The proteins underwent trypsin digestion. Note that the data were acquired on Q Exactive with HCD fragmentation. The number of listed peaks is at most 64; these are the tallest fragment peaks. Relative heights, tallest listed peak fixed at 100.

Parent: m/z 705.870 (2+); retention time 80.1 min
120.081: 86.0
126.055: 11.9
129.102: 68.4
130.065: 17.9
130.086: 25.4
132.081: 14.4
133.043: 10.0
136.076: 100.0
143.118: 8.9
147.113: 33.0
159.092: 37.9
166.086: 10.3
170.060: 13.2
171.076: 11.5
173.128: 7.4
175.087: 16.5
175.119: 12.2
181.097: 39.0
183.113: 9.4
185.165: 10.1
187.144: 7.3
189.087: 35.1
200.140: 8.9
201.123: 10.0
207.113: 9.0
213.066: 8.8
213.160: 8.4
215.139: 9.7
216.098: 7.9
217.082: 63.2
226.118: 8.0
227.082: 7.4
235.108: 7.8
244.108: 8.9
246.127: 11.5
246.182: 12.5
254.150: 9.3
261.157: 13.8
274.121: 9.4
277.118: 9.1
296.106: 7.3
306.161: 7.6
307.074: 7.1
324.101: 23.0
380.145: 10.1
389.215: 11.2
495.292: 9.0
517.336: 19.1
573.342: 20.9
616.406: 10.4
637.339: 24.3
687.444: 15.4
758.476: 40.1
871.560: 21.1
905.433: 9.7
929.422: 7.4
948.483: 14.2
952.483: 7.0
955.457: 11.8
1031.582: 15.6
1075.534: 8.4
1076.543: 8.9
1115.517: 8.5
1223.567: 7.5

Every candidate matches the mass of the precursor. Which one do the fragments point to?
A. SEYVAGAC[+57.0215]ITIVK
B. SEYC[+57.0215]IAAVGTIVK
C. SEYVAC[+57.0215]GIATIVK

Best fit: B
In terms of matched b and y ions, the counts are 5 for A, 10 for B and 5 for C.

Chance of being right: 0.99
Interpreted peaks:
147.11 y1+
246.18 y2+
517.34 y5+
616.41 y6+
687.44 y7+
758.48 y8+
871.56 y9+
1031.58 y10+
217.08 b2+
380.15 b3+
129.10 y1-H2O+
130.09 y1-NH3+
189.09 a2+
133.04 imm. C(cam)
136.08 imm. Y